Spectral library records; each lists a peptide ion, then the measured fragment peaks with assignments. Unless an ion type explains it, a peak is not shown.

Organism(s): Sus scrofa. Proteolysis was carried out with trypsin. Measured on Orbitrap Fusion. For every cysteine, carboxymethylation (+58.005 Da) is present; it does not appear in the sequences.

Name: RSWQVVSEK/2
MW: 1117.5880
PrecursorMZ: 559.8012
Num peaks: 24
129.1017 76 y1-18
130.0857 49 y1-17
147.1122 95 y1
258.1445 28 y2-18
276.1547 20 y2
329.1820 9 b5(2+)
363.1874 86 y3
378.7113 9 b6(2+)
413.2200 13 b7-18(2+)
422.2277 8 b7(2+)
430.2217 10 b3
462.2595 32 y4
550.7941 46 parent-18(2+)
551.2925 55 parent-17(2+)
629.3524 17 a5
657.3472 71 b5
728.4164 38 a6
756.4144 100 b6
815.4534 11 a7
825.4330 14 b7-18
843.4447 50 b7
944.4882 15 y8-18
962.4973 10 y8
972.4857 73 b8
How sure: near certain

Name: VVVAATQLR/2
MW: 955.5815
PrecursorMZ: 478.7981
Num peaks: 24
143.0814 12 internal AA
143.1179 9 internal VA-28
158.0928 2 y1-17
171.1128 11 internal VA
171.1490 76 a2
175.1190 10 y1
199.1442 47 b2
242.1506 3 internal QL
270.1816 2 internal VVA
288.2051 3 y2
298.2126 8 b3
341.2189 3 internal VVAA
369.2496 2 b4
379.7292 3 y7(2+)
416.2609 3 y3
517.3091 12 y4
570.3391 2 y5-18
588.3471 42 y5
641.3713 2 y6-18
659.3842 69 y6
740.4455 2 y7-18
741.4244 2 y7-17
758.4522 100 y7
857.5176 5 y8
How sure: near certain